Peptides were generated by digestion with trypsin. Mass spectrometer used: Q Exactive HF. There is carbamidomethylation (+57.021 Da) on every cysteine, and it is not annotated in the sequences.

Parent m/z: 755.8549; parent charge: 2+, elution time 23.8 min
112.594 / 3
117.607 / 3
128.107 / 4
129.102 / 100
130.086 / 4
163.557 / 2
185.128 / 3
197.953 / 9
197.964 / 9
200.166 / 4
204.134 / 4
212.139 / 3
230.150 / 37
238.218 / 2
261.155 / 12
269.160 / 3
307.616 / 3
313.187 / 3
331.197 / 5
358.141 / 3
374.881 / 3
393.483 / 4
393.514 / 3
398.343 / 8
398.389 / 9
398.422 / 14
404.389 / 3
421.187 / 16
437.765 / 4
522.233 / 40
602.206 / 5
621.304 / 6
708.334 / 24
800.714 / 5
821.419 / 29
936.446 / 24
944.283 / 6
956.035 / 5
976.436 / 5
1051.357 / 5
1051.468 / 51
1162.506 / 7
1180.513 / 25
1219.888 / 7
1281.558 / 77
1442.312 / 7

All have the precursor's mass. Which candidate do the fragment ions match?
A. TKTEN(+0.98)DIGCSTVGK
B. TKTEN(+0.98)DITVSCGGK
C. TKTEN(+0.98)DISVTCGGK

C; TKTEN(+0.98)DISVTCGGK. Totals of matched b and y ions: 9 for A, 11 for B and 13 for C.

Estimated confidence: 99%
Peaks accounted for: 129.102 -> y1-H2O, 130.086 -> y1-NH3, 204.134 -> y2, 212.139 -> b2-H2O, 230.150 -> b2, 261.155 -> y3, 313.187 -> b3-H2O, 331.197 -> b3, 421.187 -> y4, 522.233 -> y5, 621.304 -> y6, 708.334 -> y7, 821.419 -> y8, 936.446 -> y9, 1051.468 -> y10, 1162.506 -> y11-H2O, 1180.513 -> y11, 1281.558 -> y12